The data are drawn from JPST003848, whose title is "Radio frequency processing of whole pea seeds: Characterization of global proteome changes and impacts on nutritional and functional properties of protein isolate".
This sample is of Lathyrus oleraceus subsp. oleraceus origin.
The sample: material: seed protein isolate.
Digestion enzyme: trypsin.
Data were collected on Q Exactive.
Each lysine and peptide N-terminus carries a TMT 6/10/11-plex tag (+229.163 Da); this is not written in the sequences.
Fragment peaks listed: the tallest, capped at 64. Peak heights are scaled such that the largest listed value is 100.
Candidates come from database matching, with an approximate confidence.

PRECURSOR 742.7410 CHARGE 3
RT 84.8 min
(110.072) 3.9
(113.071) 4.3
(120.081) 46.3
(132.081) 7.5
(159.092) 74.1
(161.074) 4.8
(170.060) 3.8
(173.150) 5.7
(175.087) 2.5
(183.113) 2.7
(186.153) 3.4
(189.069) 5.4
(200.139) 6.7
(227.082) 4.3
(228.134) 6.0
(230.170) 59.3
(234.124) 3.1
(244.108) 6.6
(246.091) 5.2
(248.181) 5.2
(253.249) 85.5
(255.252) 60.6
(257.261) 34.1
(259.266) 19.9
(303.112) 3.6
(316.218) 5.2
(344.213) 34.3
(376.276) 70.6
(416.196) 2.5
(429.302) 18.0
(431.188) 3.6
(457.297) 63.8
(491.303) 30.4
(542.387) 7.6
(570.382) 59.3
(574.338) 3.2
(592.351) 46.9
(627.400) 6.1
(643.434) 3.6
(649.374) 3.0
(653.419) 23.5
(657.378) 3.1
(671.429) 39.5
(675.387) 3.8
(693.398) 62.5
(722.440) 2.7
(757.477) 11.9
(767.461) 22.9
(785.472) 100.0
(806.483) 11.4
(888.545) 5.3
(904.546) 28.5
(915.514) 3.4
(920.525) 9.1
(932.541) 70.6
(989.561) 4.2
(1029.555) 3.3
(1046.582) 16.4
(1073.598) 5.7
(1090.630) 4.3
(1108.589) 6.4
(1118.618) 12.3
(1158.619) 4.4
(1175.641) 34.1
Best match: NLLTNFWGMNLTTDK (prob. 99%)
Formula: C95[13C]8H162N22[15N]2O28S; Theoretical neutral mass: 2225.1920 Da; Mass error: +4.1 ppm; Matched intensity: 77%; Protein match: Small ribosomal subunit protein eS1 (KIW84_065565, A0A9D4WH73); Protein positions: 95-109; Neutral mass: 2225.201 Da
Labelled peaks: 785.472 = b5, 159.092 = imm W, 932.541 = b6, 376.276 = y1, 457.297 = b2, 693.398 = y4, 230.170 = tag ion, 570.382 = b3, 592.351 = y3, 120.081 = imm F, 671.429 = b4, 344.213 = b1, 1175.641 = b8, 491.303 = y2, 904.546 = a6, 653.419 = b4-H2O, 767.461 = b5-H2O, 429.302 = a2, 1118.618 = b7, 757.477 = a5, 806.483 = y5, 920.525 = y6, 542.387 = a3, 200.139 = NL-CO internal, 244.108 = WG internal, 1108.589 = y8, 228.134 = NL internal, 189.069 = GM internal, 246.091 = MN internal, 316.218 = a1, 161.074 = GM-CO internal, 1158.619 = b8-NH3, 1090.630 = a7, 675.387 = y4-H2O, 303.112 = GMN internal, 643.434 = a4, 915.514 = b6-NH3, 574.338 = y3-H2O, 416.196 = GMNL internal